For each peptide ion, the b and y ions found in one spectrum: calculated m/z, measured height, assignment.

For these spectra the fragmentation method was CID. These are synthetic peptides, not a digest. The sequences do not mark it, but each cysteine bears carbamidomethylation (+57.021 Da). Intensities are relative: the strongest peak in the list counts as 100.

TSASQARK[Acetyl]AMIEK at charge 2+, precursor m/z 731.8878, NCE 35
1187.6201,100% <b11+>
1074.5360,67% <b10+>
1316.6627,53% <b12+>
943.4955,39% <b9+>
637.8479,20% <y11++>
389.2395,19% <y3+>
472.2514,19% <b9++>
520.2800,18% <y4+>
602.3293,18% <y10++>
276.1554,17% <y2+>
537.7717,15% <b10++>
702.3529,11% <b7+>
988.5608,11% <y8+>
594.3137,10% <b11++>
872.4584,9% <b8+>
681.3639,8% <y12++>
761.4226,8% <y6+>
917.5237,8% <y7+>
558.8134,7% <y9++>
591.3171,7% <y5+>
658.8350,7% <b12++>
1203.6514,6% <y10+>
436.7329,4% <b8++>
1116.6194,3% <y9+>
1274.6885,3% <y11+>
260.1241,2% <b3+>
475.2147,2% <b5+>
381.2149,1% <y6++>
459.2655,1% <y7++>
546.2518,1% <b6+>

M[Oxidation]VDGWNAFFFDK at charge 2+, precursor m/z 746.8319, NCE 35
1246.5527,100% <y10+>
888.4250,69% <y7+>
556.2766,60% <y4+>
703.3450,46% <y5+>
1131.5258,44% <y9+>
409.2082,33% <y3+>
774.3821,32% <y6+>
937.3873,23% <b8+>
1074.5044,21% <y8+>
1084.4557,18% <b9+>
605.2388,17% <b5+>
790.3188,16% <b7+>
362.1380,15% <b3+>
247.1111,12% <b2+>
719.2817,11% <b6+>
1231.5240,11% <b10+>
262.1397,9% <y2+>
1346.5510,9% <b11+>
419.1595,6% <b4+>
1345.6212,4% <y11+>
623.7800,2% <y10++>
673.3142,2% <y11++>

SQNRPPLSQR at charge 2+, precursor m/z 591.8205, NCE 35
583.2947,100% <b5+>
697.3992,74% <y6+>
486.2419,31% <b4+>
1008.5221,17% <b9+>
793.4315,12% <b7+>
548.3045,8% <y9++>
680.3475,8% <b6+>
175.1190,7% <y1+>
216.0979,7% <b2+>
427.2538,6% <y7++>
880.4636,6% <b8+>
390.2096,5% <y3+>
349.2032,4% <y6++>
484.2752,4% <y8++>
600.3464,4% <y5+>
303.1775,2% <y2+>
397.2194,2% <b7++>
440.7354,2% <b8++>
967.5432,2% <y8+>

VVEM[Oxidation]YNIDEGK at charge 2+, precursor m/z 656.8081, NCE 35
1114.4722,100% <y9+>
557.7397,81% <y9++>
448.2038,63% <y4+>
838.3941,52% <y7+>
985.4295,41% <y8+>
675.3308,37% <y6+>
607.2739,27% <y10++>
865.4124,24% <b7+>
561.2878,21% <y5+>
1109.4819,16% <b9+>
638.2854,15% <b5+>
980.4393,15% <b8+>
333.1768,14% <y3+>
475.2221,12% <b4+>
199.1441,8% <b2+>
204.1343,8% <y2+>
328.1867,7% <b3+>
752.3284,7% <b6+>
493.2184,3% <y8++>
1166.5034,3% <b10+>
1213.5405,3% <y10+>

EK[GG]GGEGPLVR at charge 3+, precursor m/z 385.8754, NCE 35
242.6657,100% <y4++>
271.1765,75% <y5++>
484.3242,49% <y4+>
274.1874,25% <y2+>
541.3456,23% <y5+>
175.1190,10% <y1+>
513.7881,10% <y9++>
486.2307,9% <b4+>
672.2947,7% <b6+>
243.6190,6% <b4++>
308.1403,6% <b5++>
615.2733,6% <b5+>
441.7194,5% <b8++>
336.6510,4% <b6++>
372.1878,3% <b2+>
335.6978,2% <y6++>
364.2085,2% <y7++>
387.2714,2% <y3+>
392.7192,2% <y8++>
491.2536,2% <b9++>

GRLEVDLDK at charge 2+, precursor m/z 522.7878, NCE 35
670.3519,100% <b6+>
898.4629,58% <b8+>
375.2238,56% <y3+>
783.4359,26% <b7+>
262.1397,15% <y2+>
456.2565,10% <b4+>
555.3250,8% <b5+>
589.3192,7% <y5+>
831.4458,7% <y7+>
490.2508,6% <y4+>
214.1299,2% <b2+>
245.6290,2% <y4++>
718.3618,2% <y6+>